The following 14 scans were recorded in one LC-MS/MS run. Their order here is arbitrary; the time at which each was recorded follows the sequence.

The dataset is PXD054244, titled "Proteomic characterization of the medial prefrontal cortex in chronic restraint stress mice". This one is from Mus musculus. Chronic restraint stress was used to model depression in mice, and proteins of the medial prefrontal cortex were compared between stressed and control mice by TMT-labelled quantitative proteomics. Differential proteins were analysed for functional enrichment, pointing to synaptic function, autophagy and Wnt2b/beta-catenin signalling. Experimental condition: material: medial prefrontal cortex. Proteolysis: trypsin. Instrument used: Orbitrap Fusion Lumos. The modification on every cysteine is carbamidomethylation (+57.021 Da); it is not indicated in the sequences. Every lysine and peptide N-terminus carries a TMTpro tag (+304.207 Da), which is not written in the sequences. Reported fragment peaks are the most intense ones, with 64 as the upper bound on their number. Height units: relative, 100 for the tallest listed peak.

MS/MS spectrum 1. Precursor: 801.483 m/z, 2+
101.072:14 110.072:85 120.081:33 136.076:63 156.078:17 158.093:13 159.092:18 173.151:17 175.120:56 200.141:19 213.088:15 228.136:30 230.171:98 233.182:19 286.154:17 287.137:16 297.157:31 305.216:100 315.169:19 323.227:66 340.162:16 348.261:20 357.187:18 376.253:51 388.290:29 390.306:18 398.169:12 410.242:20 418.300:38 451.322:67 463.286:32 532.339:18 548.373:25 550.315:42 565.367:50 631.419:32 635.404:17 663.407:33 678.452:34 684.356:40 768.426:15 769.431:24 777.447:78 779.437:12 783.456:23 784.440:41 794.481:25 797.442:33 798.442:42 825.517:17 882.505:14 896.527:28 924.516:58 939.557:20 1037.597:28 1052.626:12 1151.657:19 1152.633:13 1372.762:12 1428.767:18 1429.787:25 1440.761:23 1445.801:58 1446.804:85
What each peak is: y1+ +K = 451.322, y2+ +N = 565.367, y3+ +L = 678.452, y4+ +F = 825.517, y5+ +N = 939.557, b1+ +A = 376.253, b2+ +S = 463.286, b3+ +S = 550.315, b4+ +L = 663.407, b5+ +N = 777.447, b6+ +F = 924.516, b7+ +L = 1037.597, b8+ +N = 1151.657, a1+ = 348.261, a4+ = 635.404, a6+ = 896.527, int. SLN-H2O = 297.157, int. SLN = 315.169, imm(F) = 120.081, tag ion = 305.216
Match: ASSLNFLNK (very strong)
Eluted at 43.2 min

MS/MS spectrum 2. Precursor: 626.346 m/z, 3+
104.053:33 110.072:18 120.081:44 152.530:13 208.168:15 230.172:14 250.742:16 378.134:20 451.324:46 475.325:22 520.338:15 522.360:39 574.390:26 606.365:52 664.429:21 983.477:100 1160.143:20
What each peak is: y1+ +K = 451.324, y2+ +A = 522.360, y4+ +AA = 664.429, b2+ +GL = 475.325, b3+ +M = 606.365, b6+ +FDD = 983.477, int. FDD = 378.134, imm(M) = 104.053, imm(F) = 120.081
Match: GLMFDDVMAAAK (very strong)
Eluted at 52.5 min

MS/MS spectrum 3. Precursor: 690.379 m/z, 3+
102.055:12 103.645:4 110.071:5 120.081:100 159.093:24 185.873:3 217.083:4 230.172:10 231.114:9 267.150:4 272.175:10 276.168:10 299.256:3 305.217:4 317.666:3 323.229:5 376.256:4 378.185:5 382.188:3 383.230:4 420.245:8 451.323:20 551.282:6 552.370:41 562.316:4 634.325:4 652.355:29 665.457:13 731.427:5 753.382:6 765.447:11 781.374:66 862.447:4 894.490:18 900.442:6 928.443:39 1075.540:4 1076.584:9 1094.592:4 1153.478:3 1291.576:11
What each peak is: y1+ +K = 451.323, y2+ +T = 552.370, y3+ +I = 665.457, b1+ +D = 420.245, b2+ +M = 551.282, b4+ +TE = 781.374, b5+ +F = 928.443, b8+ +FTD = 1291.576, b3-H2O+ = 634.325, a4+ = 753.382, int. TD = 217.083, imm(E) = 102.055, imm(F) = 120.081, tag ion = 305.217
Match: DMTEFFTDLITK (very strong)
Eluted at 59.9 min

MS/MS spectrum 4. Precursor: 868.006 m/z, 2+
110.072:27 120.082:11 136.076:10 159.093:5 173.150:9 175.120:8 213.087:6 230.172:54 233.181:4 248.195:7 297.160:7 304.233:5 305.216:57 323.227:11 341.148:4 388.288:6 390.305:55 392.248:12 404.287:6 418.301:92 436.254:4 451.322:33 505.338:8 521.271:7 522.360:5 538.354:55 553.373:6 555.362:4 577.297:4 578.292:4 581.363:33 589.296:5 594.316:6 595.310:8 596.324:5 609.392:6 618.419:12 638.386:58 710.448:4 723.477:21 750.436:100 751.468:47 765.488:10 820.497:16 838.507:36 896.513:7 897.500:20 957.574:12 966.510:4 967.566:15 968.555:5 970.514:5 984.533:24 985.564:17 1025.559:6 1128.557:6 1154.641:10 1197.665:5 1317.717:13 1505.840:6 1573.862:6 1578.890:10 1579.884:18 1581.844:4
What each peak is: y1+ +K = 451.322, y2+ +S = 538.354, y4+ +PD = 750.436, y5+ +F = 897.500, y6+ +S = 984.533, y8+ +GI = 1154.641, y9+ +Y = 1317.717, b1+ +I = 418.301, b2+ +Y = 581.363, b3+ +G = 638.386, b4+ +I = 751.468, b5+ +S = 838.507, b6+ +F = 985.564, b8+ +PD = 1197.665, y6-H2O+ = 966.510, b5-H2O+ = 820.497, b6-H2O+ = 967.566, a1+ = 390.305, a2+ = 553.373, a4+ = 723.477, a6+ = 957.574, int. PD = 213.087, imm(F) = 120.082, imm(Y) = 136.076, tag ion = 305.216
Match: IYGISFPDSK (very strong)
Eluted at 47.3 min

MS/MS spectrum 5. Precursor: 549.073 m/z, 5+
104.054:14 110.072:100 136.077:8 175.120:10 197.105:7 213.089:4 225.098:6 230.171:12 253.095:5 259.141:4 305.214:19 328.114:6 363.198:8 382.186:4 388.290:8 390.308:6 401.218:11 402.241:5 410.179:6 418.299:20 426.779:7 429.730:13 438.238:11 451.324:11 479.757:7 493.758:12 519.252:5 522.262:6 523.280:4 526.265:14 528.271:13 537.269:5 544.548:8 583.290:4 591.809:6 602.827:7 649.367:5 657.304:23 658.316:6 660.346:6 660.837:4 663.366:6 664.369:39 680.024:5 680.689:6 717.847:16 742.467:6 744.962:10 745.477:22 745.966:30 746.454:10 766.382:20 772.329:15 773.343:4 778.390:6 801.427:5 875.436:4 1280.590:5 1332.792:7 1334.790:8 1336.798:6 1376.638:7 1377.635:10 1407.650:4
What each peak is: y1+ +R = 175.120, y3+ +ST = 363.198, y4+ +Y = 526.265, y5+ +M = 657.304, y6+ +D = 772.329, y7++ +K = 602.827, y9++ +DD = 717.847, y10++ +P = 766.382, b1+ +L = 418.299, b3+ +MD = 664.369, b4+ +H = 801.427, b4++ = 401.218, b5++ +G = 429.730, b6++ +Q = 493.758, b7++ +S = 537.269, y2-NH3+ = 259.141, b7-H2O++ = 528.271, a1+ = 390.308, int. SH-CO = 197.105, int. PD = 213.089, int. SH = 225.098, int. DH = 253.095, int. PDD = 328.114, int. HGQS = 410.179, int. DDK = 663.366, int. DDKD = 778.390, imm(M) = 104.054, imm(H) = 110.072, imm(Y) = 136.077, tag ion = 305.214
Match: LMDHGQSHPDDKDMYSTR (very strong)
Eluted at 24.3 min

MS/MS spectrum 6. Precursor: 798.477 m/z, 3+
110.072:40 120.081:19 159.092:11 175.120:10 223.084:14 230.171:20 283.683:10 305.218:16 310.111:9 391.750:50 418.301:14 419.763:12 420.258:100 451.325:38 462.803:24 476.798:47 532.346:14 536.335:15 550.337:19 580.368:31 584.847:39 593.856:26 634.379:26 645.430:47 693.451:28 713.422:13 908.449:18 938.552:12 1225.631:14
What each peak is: y1+ +K = 451.325, y2+ +E = 580.368, y3+ +I = 693.451, b1+ +I = 418.301, b2+ +N = 532.346, b3+ +I = 645.430, b4++ +H = 391.750, b5++ +G = 420.258, b6++ +I = 476.798, b7++ +F = 550.337, b8++ +S = 593.856, b8-H2O++ = 584.847, b9-H2O++ = 634.379, b11-H2O++ = 713.422, imm(H) = 110.072, imm(F) = 120.081, tag ion = 305.218
Match: INIHGIFSVASASVIEK (very strong)
Eluted at 52.0 min

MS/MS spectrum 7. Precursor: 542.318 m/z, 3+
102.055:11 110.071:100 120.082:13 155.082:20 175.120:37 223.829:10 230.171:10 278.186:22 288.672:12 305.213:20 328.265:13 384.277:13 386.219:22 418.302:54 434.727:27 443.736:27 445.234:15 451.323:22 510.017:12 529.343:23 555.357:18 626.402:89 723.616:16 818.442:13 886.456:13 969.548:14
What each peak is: y1+ +R = 175.120, y5+ = 529.343, y6+ +P = 626.402, y9+ +DDL = 969.548, b1+ +L = 418.302, b2+ +H = 555.357, b2++ = 278.186, b4++ +TD = 386.219, b5+ +D = 886.456, b5++ = 443.736, b5-H2O++ = 434.727, int. PG = 155.082, imm(H) = 110.071
Match: LHTDDLPGILAR (very strong)
Eluted at 39.3 min

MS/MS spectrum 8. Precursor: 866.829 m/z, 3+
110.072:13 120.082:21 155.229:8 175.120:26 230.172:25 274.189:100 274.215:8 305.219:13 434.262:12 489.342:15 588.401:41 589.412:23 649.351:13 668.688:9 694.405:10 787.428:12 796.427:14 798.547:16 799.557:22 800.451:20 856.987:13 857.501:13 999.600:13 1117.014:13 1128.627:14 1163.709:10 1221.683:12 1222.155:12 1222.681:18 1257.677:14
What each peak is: y1+ +R = 175.120, y2+ +V = 274.189, y7+ = 787.428, y9+ +LV = 999.600, y10+ +E = 1128.627, y11+ +E = 1257.677, b1+ +E = 434.262, b3+ +SQ = 649.351, b4+ +F = 796.427, b8++ = 800.451, b9++ +L = 856.987, imm(F) = 120.082
Match: ESQFLKEELVVAVEDVR (very strong)
Eluted at 56.2 min

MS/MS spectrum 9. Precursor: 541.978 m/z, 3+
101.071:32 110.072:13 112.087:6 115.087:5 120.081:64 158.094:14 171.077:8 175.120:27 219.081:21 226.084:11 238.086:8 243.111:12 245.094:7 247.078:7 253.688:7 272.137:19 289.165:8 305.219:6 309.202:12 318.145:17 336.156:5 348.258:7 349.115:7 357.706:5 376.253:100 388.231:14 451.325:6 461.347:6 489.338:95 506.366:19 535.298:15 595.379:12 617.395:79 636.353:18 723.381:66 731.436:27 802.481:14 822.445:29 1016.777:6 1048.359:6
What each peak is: y1+ +R = 175.120, y2+ +N = 289.165, y3+ +V = 388.231, y4+ +F = 535.298, y5+ +T = 636.353, y6+ +S = 723.381, y7+ +V = 822.445, b1+ +A = 376.253, b2+ +L = 489.338, b3+ +Q = 617.395, b4+ +N = 731.436, b5+ +A = 802.481, y1-NH3+ = 158.094, y2-NH3+ = 272.137, a1+ = 348.258, a2+ = 461.347, int. QN = 243.111, int. STF-H2O = 318.145, int. STF = 336.156, imm(Q) = 101.071, imm(R-NH3) = 112.087, imm(F) = 120.081
Match: ALQNAVSTFVNR (very strong)
Eluted at 47.2 min

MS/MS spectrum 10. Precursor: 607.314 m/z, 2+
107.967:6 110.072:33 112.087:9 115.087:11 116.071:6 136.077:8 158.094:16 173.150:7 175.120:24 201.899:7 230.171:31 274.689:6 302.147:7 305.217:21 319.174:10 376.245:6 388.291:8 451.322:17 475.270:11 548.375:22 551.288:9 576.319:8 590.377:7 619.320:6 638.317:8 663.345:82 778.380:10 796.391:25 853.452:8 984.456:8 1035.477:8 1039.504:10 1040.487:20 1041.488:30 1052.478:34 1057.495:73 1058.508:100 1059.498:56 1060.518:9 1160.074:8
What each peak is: y1+ +R = 175.120, y3+ +SG = 319.174, y5+ +GV = 475.270, y6+ +T = 576.319, y7+ +S = 663.345, y8+ +D = 778.380, b2+ +MD = 551.288, b3+ +S = 638.317, b5+ +TG = 796.391, b8+ +VSG = 1039.504, y1-NH3+ = 158.094, y3-NH3+ = 302.147, imm(R-NH3) = 112.087, tag ion = 305.217
Match: MDSTGVSGR (very strong)
Eluted at 22.5 min

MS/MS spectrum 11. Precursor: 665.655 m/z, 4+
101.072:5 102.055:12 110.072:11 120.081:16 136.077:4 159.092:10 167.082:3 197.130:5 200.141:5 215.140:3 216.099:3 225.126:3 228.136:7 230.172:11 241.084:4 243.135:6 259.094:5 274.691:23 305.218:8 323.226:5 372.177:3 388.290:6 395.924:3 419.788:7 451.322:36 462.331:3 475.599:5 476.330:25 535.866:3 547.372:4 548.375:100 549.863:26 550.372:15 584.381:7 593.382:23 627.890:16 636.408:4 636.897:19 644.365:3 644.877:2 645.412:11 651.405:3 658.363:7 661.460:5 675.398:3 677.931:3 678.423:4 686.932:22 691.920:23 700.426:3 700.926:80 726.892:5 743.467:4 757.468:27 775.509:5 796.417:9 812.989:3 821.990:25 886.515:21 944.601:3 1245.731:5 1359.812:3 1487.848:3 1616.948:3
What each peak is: y1+ +K = 451.322, y2+ +P = 548.375, y2++ = 274.691, y3+ +L = 661.460, y4+ +N = 775.509, b2++ +KT = 419.788, b3++ +L = 476.330, b4++ +F = 549.863, b5++ +S = 593.382, b6++ +S = 636.897, b7++ +Q = 700.926, b8++ +I = 757.468, b9++ +E = 821.990, b10++ +E = 886.515, b5-H2O++ = 584.381, b6-H2O++ = 627.890, b7-H2O++ = 691.920, b9-H2O++ = 812.989, int. TL-H2O = 197.130, int. LN-CO = 200.141, int. TL = 215.140, int. SQ = 216.099, int. IE-H2O = 225.126, int. LN = 228.136, int. EE-H2O = 241.084, int. IE = 243.135, int. EE = 259.094, int. IEE = 372.177, imm(Q) = 101.072, imm(E) = 102.055, imm(F) = 120.081, tag ion = 305.218
Match: KTLFSSQIEELNLPK (very strong)
Eluted at 48.0 min

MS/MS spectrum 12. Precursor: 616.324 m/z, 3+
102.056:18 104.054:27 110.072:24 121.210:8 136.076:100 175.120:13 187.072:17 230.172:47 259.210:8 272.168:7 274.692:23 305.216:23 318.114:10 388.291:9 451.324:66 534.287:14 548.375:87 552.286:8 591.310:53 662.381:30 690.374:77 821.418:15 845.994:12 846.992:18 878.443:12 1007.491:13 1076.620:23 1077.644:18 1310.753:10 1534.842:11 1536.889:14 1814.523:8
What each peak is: y1+ +K = 451.324, y2+ +P = 548.375, y2++ = 274.692, b2+ +ND = 534.287, b3+ +G = 591.310, b4+ +V = 690.374, b5+ +M = 821.418, b6+ +G = 878.443, b7+ +E = 1007.491, a4+ = 662.381, int. GE = 187.072, int. MGE = 318.114, imm(E) = 102.056, imm(M) = 104.054, imm(Y) = 136.076, tag ion = 305.216
Match: NDGVMGEYEPK (very strong)
Eluted at 33.7 min

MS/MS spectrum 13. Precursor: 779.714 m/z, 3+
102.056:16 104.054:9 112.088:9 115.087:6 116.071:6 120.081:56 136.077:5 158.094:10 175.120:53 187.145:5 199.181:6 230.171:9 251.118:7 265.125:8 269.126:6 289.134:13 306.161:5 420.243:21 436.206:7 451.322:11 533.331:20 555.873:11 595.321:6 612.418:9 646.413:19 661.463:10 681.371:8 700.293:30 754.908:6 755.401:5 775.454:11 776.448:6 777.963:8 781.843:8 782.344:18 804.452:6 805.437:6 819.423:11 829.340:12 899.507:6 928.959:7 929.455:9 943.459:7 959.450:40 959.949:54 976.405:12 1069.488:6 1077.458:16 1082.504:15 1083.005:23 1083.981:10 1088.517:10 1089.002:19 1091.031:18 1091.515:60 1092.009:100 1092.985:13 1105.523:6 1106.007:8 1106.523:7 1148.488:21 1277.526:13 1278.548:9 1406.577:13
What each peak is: y1+ +R = 175.120, y2+ +M = 306.161, y5+ +SCF = 700.293, y6+ +E = 829.340, y7+ +F = 976.405, y8+ +T = 1077.458, y9+ +A = 1148.488, y10+ +E = 1277.526, y11+ +E = 1406.577, y12++ +R = 781.843, y15++ +LLE = 959.450, b1+ +D = 420.243, b2+ +L = 533.331, b3+ +L = 646.413, b4+ +E = 775.454, b7++ +REE = 595.321, b9++ +AT = 681.371, b10++ +F = 754.908, b11++ +E = 819.423, y1-NH3+ = 158.094, y2-NH3+ = 289.134, y3-NH3+ = 436.206, imm(E) = 102.056, imm(M) = 104.054, imm(R-NH3) = 112.088, imm(F) = 120.081, y15++ isotope = 959.949
Match: DLLEREEATFESCFMR (very strong)
Eluted at 55.5 min

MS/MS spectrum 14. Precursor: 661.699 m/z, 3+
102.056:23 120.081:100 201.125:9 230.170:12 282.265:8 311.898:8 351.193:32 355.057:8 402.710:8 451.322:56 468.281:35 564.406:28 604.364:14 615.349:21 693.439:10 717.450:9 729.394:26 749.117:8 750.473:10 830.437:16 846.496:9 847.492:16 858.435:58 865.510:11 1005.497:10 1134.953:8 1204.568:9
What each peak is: y1+ +K = 451.322, y2+ +L = 564.406, y4+ +GE = 750.473, y5+ +D = 865.510, b1+ +Y = 468.281, b2+ +F = 615.349, b3+ +N = 729.394, b4+ +E = 858.435, b5+ +F = 1005.497, y5-H2O+ = 847.492, a4+ = 830.437, imm(E) = 102.056, imm(F) = 120.081
Match: YFNEFLDGELK (very strong)
Eluted at 55.4 min